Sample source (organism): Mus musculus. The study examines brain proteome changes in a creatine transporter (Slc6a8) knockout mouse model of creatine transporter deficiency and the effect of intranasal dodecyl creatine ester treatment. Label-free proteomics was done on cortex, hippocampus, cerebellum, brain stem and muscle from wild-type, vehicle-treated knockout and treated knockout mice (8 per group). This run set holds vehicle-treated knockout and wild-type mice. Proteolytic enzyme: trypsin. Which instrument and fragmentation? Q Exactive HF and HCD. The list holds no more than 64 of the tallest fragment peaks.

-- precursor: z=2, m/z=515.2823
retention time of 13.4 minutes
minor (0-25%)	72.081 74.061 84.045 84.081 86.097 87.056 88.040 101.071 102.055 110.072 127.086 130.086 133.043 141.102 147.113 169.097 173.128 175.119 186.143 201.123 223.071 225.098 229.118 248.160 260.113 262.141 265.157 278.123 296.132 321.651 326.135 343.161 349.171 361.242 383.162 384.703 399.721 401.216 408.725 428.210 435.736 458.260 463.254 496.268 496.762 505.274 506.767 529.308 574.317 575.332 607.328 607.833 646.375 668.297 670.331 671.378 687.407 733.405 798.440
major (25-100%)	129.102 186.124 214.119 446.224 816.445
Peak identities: 147.113 [y1 +K], 262.141 [y2 +D], 349.171 [y3 +S], 446.224 [y4 +P], 574.317 [y5 +K], 687.407 [y6 +I], 816.445 [y7 +E], 408.725 [y7^2+], 458.260 [y8^2+ +V], 214.119 [b2 +NV], 343.161 [b3 +E], 129.102 [y1-H2O], 130.086 [y1-NH3], 428.210 [y4-H2O], 798.440 [y7-H2O], 399.721 [y7-H2O^2+], 326.135 [b3-NH3], 87.056 [a1], 186.124 [a2], 506.767 [prec-NH3^2+], 201.123 [VE-CO internal], 229.118 [VE internal], 72.081 [V immonium], 84.045 [E-H2O immonium], 84.081 [K-NH3 immonium], 86.097 [L/I immonium], 88.040 [D immonium], 102.055 [E immonium]
Top hit: NVEIKPSDK
Confidence in the match: confident, 99%
Modifications: none
Calculated mass: 1028.5502 Da
Precursor mass error: -0.2 ppm
Intensity explained: 69%
Protein: Titin (Ttn, A2ASS6)
Precursor neutral mass: 1028.550 Da
Residues the ladder does not order: none